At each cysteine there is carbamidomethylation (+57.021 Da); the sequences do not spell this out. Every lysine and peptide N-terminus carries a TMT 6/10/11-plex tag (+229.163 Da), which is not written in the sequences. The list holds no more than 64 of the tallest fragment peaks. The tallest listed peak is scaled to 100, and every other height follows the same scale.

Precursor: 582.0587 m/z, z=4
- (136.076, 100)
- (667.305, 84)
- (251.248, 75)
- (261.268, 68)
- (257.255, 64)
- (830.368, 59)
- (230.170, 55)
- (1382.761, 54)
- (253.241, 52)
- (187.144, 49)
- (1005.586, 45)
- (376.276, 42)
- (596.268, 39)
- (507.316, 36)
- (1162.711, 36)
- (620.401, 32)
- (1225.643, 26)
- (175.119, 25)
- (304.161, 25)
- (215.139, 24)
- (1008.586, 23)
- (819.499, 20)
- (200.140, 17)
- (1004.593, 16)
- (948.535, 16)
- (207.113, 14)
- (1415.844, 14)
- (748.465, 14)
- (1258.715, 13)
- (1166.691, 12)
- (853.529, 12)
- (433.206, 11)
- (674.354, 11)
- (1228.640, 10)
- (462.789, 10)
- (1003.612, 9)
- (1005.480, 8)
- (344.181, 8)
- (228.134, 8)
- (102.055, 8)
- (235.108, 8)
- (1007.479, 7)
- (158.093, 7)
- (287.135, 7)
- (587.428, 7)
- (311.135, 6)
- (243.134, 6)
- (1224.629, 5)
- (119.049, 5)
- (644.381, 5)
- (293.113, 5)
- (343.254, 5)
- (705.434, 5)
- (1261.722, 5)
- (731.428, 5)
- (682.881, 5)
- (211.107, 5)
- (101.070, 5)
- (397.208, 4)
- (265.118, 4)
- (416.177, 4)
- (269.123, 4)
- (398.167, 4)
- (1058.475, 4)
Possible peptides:
1. KHEAIETDIYAYEER (0.99)
PTMs: only the fixed ones | Formula: C98[13C]8H163N23[15N]2O33 | Error: +0.1 ppm | Intensity explained: 39% | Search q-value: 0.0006 | Order taken from the database: H2-E3, I5-E6
Peak identities:
102.055  immonium E
136.076  immonium Y
158.093  y1-17
175.119  y1
230.170  cleaved tag
287.135  y2-17
304.161  y2
344.181  internal IET
416.177  y3-17
433.206  y3
462.789  b4^2+
587.428  b1
596.268  y4
667.305  y5
682.881  b8-18^2+
830.368  y6
853.529  b3
1058.475  y8
1166.691  b6
1382.761  b8

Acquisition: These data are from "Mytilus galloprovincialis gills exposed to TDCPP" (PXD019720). Biological source: Mytilus galloprovincialis. Sample conditions: run type: fraction series; material: gills; mixed conditions: control, solvent control (acetone) and TDCPP 10 µg/L at 7 and 28 days; extract: high pH reversed-phase peptide fraction; fraction: fraction 3. Enzyme: trypsin. Mass spectrometer: LTQ Orbitrap Elite.